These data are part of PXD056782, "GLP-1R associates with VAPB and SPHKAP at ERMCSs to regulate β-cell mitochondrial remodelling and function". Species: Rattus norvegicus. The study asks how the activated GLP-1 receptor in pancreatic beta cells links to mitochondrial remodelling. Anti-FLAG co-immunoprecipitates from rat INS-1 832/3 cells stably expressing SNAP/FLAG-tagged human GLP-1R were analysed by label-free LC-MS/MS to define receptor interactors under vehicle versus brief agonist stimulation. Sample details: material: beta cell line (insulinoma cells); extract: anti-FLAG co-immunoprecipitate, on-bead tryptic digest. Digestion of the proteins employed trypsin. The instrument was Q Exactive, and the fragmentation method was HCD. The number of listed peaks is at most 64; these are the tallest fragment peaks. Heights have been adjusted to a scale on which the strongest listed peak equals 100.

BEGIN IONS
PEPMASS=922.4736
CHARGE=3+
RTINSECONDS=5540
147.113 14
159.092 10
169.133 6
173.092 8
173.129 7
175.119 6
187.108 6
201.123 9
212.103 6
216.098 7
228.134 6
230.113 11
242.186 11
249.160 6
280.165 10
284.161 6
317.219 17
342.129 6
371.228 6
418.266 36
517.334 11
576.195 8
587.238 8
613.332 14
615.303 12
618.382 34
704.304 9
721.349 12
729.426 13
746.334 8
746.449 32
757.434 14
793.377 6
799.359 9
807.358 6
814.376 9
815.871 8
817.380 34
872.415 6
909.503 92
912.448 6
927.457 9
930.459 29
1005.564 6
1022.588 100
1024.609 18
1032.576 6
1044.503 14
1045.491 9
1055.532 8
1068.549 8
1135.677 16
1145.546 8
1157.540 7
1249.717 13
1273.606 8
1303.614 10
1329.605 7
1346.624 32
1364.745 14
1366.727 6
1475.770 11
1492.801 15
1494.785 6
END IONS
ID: LKEEDMALNTQQDNILYQTVTGLK [99%]
Formula: C119H197N31O42S
Calculated mass: 2764.3953 Da
Error: +1.3 ppm
Intensity explained: 65%
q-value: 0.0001
Protein's organism: Rattus norvegicus
Precursor neutral mass: 2764.399 Da
Order not fixed by the main ion series: L1-K2, E4-D5, Y17-Q18, G22-L23
Peak labels: 147.113 y1; 201.123 y4-NH3++; 212.103 int. TQ-H2O; 216.098 int. NT; 228.134 int. LN; 230.113 int. TQ; 242.186 b2; 317.219 y3; 371.228 b3; 418.266 y4; 517.334 y5; 615.303 b5; 618.382 y6; 746.334 b6; 799.359 b7-H2O; 807.358 b14-NH3++; 815.871 b14++; 817.380 b7; 872.415 b15++; 909.503 y8; 912.448 b8-H2O; 930.459 b8; 1005.564 y9-NH3; 1022.588 y9; 1044.503 b9; 1135.677 y10; 1145.546 b10; 1249.717 y11; 1273.606 b11; 1364.745 y12; 1475.770 y13-NH3; 1492.801 y13